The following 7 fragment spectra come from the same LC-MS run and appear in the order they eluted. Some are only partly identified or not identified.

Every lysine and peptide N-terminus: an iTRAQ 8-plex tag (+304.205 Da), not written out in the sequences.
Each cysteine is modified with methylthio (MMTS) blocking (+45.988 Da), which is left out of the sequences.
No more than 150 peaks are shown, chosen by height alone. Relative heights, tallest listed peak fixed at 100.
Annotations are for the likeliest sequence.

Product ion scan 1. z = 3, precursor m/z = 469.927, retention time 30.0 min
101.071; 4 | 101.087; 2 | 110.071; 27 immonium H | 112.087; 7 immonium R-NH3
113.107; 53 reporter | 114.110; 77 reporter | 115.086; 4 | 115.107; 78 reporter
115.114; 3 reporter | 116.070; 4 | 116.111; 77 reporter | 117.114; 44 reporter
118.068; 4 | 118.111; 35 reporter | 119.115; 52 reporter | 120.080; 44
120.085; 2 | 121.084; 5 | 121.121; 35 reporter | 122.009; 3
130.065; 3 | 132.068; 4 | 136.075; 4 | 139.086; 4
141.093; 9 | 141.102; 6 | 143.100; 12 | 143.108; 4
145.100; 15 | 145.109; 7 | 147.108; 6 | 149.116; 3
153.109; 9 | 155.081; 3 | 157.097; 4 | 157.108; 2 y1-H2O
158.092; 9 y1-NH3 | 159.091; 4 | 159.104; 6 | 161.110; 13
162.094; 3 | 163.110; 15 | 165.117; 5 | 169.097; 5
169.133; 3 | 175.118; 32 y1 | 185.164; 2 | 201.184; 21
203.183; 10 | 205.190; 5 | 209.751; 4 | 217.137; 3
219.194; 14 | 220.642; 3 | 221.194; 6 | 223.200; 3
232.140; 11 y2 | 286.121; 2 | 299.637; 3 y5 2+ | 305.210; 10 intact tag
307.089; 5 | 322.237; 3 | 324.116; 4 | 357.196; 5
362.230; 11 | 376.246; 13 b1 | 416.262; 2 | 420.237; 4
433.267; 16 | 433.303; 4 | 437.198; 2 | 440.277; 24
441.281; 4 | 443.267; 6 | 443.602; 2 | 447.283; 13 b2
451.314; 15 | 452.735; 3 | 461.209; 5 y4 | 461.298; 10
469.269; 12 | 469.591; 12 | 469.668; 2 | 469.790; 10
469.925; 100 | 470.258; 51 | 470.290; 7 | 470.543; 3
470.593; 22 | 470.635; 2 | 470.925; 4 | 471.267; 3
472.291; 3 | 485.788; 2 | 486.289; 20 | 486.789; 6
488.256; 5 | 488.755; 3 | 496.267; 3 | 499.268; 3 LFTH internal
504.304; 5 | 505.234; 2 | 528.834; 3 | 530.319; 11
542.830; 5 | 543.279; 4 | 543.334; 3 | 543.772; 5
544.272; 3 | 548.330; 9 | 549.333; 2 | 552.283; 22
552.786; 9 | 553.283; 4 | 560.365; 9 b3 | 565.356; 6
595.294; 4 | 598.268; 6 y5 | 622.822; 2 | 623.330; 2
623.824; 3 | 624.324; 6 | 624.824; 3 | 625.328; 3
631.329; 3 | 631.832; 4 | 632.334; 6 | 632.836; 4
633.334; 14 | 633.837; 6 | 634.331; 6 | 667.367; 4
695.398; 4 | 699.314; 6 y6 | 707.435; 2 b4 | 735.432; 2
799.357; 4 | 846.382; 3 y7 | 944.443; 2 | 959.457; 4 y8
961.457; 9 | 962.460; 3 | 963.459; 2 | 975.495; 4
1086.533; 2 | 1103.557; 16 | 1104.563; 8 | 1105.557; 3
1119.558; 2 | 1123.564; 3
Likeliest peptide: AALFTHNDGR with an M+2 precursor
Conf.: 90%
Neutral mass: 1406.759 Da (M+2 peak)

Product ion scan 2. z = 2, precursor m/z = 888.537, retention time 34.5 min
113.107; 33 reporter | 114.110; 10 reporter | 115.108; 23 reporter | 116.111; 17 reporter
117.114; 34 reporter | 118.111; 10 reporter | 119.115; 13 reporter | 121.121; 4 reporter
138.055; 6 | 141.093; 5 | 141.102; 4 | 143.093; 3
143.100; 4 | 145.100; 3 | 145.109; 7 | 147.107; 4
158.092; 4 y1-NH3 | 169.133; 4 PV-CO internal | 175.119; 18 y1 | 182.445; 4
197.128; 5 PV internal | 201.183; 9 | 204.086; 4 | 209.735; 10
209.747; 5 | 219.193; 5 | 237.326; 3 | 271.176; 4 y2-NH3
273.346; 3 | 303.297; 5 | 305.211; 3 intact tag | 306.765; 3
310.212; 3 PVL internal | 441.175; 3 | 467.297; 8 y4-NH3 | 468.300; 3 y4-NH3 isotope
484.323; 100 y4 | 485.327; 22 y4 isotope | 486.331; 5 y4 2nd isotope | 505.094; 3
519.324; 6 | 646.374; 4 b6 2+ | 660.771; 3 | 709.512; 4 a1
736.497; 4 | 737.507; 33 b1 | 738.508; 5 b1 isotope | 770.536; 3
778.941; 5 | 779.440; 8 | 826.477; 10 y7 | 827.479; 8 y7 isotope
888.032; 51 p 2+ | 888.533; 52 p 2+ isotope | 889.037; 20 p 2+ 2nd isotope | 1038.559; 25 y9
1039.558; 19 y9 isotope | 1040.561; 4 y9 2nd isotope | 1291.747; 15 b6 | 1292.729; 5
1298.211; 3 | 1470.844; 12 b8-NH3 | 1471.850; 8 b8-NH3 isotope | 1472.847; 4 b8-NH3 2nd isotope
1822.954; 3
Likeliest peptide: KPDLNDPVLR with an M+1 precursor
Conf.: 60%
Next best: other (40%)
Neutral mass: 1775.059 Da (M+1 peak)

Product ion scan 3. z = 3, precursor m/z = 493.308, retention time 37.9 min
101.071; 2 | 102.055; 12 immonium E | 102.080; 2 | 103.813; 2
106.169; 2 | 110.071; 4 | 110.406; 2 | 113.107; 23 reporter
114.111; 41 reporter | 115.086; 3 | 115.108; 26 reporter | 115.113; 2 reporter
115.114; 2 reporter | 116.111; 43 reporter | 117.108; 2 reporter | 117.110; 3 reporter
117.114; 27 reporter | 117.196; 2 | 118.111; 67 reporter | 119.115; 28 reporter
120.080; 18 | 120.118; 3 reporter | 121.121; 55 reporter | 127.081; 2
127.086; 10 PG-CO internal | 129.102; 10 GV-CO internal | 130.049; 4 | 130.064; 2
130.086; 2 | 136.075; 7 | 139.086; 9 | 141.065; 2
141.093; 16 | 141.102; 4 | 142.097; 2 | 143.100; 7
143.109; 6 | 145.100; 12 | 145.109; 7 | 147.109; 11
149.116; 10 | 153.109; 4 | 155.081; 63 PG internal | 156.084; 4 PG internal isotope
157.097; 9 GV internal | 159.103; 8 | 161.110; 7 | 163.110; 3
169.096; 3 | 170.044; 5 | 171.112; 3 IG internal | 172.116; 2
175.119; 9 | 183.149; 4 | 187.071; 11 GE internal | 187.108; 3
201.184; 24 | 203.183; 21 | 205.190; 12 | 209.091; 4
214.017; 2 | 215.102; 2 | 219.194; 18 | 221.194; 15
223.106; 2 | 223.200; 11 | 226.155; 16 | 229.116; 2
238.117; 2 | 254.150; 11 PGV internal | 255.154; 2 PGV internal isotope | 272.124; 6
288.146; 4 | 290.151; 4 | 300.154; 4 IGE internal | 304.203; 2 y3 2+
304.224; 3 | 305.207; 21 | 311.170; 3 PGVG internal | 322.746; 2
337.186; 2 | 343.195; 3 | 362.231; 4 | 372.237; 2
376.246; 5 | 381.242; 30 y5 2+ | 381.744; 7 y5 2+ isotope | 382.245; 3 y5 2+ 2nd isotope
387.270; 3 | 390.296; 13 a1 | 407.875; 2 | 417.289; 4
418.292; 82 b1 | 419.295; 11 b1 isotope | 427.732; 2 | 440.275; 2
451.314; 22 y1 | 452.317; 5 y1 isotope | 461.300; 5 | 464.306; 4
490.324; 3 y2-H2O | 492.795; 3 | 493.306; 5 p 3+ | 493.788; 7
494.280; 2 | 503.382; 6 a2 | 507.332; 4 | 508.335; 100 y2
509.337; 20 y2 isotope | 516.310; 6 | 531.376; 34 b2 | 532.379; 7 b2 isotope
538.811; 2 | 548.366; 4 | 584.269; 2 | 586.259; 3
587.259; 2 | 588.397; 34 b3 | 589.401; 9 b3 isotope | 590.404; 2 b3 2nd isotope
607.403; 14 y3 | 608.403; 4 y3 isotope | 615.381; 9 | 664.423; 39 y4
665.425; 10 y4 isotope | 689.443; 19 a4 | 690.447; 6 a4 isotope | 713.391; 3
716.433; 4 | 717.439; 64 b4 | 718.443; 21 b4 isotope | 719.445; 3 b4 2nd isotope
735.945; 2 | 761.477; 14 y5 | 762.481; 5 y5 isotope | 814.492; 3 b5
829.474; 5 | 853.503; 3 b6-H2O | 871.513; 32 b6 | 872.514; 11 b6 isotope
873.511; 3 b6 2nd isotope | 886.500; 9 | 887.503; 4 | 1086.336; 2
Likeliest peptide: LIGEPGVGK
Conf.: 99%
Neutral mass: 1476.902 Da

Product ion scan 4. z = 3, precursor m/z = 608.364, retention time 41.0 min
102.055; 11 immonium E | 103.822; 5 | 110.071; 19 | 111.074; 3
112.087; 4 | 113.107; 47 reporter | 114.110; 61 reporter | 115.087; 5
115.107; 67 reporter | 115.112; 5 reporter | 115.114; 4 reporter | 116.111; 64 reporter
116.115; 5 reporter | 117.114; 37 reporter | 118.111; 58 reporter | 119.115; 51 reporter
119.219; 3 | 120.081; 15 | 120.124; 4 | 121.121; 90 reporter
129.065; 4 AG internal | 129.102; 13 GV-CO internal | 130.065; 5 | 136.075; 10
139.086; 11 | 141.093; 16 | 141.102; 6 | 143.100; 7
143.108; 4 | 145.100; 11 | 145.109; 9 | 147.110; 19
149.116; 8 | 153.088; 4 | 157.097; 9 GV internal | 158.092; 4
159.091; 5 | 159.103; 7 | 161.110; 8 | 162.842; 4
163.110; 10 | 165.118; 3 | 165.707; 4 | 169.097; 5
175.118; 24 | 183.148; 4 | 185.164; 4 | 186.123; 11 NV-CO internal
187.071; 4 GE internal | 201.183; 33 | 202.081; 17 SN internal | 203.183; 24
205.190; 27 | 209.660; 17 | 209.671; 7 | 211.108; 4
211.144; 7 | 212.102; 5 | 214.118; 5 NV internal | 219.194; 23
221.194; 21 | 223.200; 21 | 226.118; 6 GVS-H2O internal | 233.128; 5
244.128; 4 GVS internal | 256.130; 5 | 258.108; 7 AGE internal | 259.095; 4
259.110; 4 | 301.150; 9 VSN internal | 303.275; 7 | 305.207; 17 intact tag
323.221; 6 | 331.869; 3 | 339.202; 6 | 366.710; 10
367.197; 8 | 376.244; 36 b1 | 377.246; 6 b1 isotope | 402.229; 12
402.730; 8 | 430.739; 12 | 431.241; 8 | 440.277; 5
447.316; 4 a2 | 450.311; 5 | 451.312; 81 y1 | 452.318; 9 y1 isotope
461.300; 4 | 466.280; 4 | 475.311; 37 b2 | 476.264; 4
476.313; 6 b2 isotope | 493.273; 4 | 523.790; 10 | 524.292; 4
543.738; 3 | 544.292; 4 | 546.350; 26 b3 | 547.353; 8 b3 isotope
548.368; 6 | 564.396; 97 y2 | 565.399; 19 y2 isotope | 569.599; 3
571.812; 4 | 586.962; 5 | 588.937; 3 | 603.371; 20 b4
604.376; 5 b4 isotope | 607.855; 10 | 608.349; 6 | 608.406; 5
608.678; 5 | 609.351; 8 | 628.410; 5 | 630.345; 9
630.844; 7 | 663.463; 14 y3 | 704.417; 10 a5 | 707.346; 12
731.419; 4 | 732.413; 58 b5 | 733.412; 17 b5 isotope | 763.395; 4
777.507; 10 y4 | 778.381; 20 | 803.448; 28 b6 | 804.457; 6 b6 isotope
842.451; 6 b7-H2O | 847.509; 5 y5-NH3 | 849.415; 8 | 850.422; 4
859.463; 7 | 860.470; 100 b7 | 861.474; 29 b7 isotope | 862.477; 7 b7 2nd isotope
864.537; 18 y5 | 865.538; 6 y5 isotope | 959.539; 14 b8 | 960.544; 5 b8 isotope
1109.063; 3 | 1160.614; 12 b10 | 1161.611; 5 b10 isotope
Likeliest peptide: AVAGEAGVSNVLK
Conf.: 99%
Neutral mass: 1822.070 Da

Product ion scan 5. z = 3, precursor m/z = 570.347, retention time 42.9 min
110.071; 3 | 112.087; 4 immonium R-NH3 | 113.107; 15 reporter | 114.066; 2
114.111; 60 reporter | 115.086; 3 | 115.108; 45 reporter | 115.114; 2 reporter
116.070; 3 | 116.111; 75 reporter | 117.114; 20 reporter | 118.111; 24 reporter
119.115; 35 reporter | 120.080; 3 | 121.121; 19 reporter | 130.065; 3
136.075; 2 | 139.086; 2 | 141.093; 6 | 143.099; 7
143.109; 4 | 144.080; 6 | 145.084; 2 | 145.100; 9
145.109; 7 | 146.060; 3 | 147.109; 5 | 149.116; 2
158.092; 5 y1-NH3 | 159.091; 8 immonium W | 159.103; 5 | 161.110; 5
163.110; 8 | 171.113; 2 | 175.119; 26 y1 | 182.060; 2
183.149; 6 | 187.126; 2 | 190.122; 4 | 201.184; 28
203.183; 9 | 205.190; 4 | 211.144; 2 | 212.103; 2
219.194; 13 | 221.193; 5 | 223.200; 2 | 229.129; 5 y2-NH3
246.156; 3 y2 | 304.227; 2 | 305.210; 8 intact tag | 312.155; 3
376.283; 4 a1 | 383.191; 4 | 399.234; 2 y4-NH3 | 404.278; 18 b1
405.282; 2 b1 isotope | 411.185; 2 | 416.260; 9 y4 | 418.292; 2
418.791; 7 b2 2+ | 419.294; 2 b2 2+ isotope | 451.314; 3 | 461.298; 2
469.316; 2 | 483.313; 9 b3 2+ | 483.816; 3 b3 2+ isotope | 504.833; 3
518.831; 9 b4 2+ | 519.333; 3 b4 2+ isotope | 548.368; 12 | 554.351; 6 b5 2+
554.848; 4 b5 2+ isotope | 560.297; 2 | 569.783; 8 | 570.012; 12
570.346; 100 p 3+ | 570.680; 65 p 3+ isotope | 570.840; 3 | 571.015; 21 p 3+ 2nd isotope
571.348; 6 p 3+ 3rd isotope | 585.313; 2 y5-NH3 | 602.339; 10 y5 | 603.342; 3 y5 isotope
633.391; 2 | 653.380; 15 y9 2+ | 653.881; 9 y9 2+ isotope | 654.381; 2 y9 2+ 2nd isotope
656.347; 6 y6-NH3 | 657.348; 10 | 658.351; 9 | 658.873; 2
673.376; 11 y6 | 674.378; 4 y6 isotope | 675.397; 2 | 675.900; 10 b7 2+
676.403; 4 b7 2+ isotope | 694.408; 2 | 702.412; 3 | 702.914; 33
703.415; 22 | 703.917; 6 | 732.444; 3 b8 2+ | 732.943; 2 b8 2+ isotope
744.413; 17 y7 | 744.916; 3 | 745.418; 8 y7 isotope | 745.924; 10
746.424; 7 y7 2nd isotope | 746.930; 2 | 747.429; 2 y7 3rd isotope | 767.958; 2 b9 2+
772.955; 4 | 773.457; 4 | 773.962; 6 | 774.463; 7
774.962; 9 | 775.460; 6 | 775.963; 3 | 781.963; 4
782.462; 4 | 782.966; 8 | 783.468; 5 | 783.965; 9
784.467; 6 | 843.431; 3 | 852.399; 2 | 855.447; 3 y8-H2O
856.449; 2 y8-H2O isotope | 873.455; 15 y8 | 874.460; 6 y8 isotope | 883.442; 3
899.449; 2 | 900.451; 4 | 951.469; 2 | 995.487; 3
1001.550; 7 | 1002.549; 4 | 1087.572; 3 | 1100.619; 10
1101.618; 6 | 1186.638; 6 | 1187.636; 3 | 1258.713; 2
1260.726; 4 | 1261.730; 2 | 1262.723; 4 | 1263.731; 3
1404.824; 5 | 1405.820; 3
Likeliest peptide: VKEAAWGLAR
Conf.: 99%
Neutral mass: 1708.019 Da

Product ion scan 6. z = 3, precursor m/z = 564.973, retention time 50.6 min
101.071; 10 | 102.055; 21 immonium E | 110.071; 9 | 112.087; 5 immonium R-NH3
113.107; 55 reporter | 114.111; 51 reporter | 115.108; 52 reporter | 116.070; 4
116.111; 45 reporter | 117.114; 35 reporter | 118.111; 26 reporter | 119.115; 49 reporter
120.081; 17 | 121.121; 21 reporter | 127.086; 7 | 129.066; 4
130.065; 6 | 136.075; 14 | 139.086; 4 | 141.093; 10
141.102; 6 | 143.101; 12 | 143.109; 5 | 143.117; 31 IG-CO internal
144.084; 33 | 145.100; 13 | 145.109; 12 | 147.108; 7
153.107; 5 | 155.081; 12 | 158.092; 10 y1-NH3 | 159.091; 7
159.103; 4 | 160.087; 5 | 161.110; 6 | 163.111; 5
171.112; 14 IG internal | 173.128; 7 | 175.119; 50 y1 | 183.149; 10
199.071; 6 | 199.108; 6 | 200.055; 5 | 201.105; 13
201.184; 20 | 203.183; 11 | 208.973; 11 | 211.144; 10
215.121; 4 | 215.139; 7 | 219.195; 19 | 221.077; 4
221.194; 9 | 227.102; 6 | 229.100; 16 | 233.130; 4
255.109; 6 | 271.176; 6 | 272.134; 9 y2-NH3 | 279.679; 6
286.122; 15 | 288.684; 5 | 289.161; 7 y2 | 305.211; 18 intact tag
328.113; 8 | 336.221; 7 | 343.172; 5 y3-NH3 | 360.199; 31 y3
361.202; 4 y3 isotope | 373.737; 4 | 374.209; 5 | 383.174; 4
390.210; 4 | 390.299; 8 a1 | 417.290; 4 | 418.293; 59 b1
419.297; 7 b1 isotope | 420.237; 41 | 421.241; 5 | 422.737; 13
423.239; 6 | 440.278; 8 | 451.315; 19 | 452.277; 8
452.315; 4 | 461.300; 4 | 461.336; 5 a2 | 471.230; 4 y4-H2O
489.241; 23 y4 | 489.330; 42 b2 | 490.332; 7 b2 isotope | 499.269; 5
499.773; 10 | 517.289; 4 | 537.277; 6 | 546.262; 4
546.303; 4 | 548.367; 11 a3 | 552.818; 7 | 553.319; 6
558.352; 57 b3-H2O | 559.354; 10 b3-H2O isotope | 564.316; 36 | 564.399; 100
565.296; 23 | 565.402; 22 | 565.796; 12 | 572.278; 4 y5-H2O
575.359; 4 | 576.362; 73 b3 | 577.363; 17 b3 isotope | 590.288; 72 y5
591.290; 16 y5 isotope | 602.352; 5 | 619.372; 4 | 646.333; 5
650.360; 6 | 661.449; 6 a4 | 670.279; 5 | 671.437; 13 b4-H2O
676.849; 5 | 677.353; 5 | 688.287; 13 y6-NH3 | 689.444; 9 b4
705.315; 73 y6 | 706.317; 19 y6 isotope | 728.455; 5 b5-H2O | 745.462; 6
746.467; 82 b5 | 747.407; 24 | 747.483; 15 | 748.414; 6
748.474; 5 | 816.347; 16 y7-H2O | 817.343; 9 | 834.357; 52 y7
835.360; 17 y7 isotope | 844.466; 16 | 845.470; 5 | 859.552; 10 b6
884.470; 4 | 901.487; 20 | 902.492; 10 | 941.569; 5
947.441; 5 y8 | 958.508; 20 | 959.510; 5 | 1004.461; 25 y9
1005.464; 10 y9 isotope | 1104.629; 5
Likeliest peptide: LASIGLEN(+0.98)TEANR
Conf.: 99%
Neutral mass: 1691.897 Da

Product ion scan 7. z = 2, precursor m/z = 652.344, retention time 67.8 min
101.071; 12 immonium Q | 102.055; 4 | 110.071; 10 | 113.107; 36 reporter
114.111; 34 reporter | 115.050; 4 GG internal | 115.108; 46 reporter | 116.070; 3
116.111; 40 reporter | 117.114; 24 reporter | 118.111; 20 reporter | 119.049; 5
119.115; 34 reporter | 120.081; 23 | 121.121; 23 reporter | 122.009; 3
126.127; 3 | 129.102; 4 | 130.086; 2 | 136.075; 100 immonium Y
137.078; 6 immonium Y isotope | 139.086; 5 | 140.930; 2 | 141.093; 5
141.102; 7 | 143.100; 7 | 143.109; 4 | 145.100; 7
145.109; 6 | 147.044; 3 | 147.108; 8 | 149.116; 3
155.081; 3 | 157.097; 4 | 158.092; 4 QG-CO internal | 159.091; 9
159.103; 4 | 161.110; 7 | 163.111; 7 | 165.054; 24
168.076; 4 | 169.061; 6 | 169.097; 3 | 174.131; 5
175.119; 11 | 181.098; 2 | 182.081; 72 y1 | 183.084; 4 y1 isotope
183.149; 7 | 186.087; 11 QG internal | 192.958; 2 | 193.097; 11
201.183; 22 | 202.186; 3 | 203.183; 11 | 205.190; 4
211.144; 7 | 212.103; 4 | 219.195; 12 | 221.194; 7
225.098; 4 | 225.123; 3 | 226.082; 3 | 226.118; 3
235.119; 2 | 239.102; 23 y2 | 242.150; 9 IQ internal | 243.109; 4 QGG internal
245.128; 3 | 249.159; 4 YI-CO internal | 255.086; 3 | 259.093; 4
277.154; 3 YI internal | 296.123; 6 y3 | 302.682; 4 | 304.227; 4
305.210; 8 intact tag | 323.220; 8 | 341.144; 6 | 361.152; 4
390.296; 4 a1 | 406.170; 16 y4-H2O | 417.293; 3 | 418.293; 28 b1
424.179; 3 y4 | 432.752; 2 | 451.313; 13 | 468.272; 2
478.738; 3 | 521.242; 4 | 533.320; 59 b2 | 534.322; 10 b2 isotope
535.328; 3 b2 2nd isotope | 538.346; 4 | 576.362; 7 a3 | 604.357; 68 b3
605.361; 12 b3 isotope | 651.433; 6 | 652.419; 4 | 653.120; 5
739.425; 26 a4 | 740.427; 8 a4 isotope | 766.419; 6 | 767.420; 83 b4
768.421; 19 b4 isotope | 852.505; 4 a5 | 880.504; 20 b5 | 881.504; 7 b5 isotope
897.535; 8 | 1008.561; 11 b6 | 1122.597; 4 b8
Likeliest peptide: LN(+0.98)AYIQGGY
Conf.: 99%
Neutral mass: 1302.673 Da

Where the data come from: The sample was obtained from Triticum aestivum. Flag leaf protein extracted in SDS buffer, chloroform/methanol precipitated, trypsin digested, reduced/alkylated (TCEP/MMTS), iTRAQ 8-plex labelled and pooled; high-pH C18 fractionation into 12 fractions; nanoLC C18 on Q Exactive HF, data-dependent MS/MS. Sample conditions: strain: near-isogenic line pair qDSI.4B.1-8; material: flag leaf; time: 7 days after anthesis; fraction: 8. Digest: trypsin. Source instrument: Q Exactive HF.